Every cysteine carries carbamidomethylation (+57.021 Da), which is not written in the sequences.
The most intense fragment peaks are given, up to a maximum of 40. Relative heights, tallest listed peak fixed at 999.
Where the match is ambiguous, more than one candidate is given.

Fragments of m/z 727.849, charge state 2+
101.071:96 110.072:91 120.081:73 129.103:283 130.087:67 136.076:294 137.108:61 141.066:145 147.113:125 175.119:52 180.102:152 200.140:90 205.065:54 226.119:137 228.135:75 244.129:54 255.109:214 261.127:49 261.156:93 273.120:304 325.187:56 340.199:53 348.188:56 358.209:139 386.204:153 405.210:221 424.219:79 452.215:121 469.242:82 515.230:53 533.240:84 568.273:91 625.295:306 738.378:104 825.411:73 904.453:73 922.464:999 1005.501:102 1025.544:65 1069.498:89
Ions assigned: y1-18 = 129.103, y1-17 = 130.087, imm(Y) = 136.076, b2-18 = 141.066, y1 = 147.113, NL-28 internal = 200.140, NL internal = 228.135, y2-17 = 244.129, b3-18 = 255.109, LM(ox) internal = 261.127, y2 = 261.156, b3 = 273.120, y3 = 348.188, a4 = 358.209, b4 = 386.204, y4 = 405.210, b5-64 = 469.242, b5-18 = 515.230, b5 = 533.240, y5 = 568.273, y6 = 625.295, y7 = 738.378, y8 = 825.411, y9-18 = 904.453, y9 = 922.464, y10-64 = 1005.501, y10 = 1069.498
Suggested sequence: GTNLM(ox)PSIGYGSNK
Estimated confidence: 99%
Molecular formula: C61H99N17O22S
Explained intensity: 80%
Bonds covered: 11 of 13
From protein: 60S ribosomal protein L32 (PF3D7_0903900, Q8I3B0)
Observed mass: 1453.683 Da
Order not shown by the fragments: G1-N3

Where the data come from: Derived from Plasmodium falciparum 3D7. The sample: strain: 3D7; genotype: PfMed31 HA-tagged; treatment: bait: PfMed31-HA. Proteins were proteolysed with trypsin. Instrument | Q Exactive.